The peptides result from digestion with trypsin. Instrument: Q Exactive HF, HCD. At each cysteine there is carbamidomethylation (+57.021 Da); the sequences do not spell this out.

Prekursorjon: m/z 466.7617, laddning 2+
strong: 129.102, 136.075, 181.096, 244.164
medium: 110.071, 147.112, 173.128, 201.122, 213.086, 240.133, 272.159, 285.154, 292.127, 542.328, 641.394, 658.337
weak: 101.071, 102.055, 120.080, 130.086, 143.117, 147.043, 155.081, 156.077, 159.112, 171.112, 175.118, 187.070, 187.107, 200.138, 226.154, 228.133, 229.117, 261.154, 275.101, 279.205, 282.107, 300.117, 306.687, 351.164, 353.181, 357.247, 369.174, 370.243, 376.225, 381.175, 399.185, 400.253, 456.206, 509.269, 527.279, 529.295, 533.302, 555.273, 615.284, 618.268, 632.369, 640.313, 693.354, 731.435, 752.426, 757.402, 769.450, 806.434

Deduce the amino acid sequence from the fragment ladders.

A precursor at m/z 466.7617 with charge 2+ means a neutral mass of 931.509 Da.

y series, read from the C-terminus, starting from water plus a proton (19.018):
y1 147.112: +128.094 = K
y2 244.164: +97.052 = P
y3 357.247: +113.083 = L/I
y5 542.328: +185.081 = tentatively A + N, or G + Q, order unknown
y6 641.394: +99.066 = V
y7 769.450: +128.056 = Q
Delta mass, final y ion to intact peptide (MH+): 163.07 = Y

These singly charged ions give only part of the sequence: YQV<gap 185.081>LPK. Leu and Ile weigh the same, so both are written L.

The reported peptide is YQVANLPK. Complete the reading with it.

185.081: AN, 185.080 by calculation
Calculated mass 931.513 Da; observed 931.509 Da.

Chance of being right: 99%
Marked peaks:
147.112: y1
244.164: y2
357.247: y3
542.328: y5
641.394: y6
769.450: y7
292.127: b2
129.102: y1-H2O
130.086: y1-NH3
226.154: y2-H2O
752.426: y7-NH3
275.101: b2-NH3
285.154: internal-VAN
101.071: immonium Q
136.075: immonium Y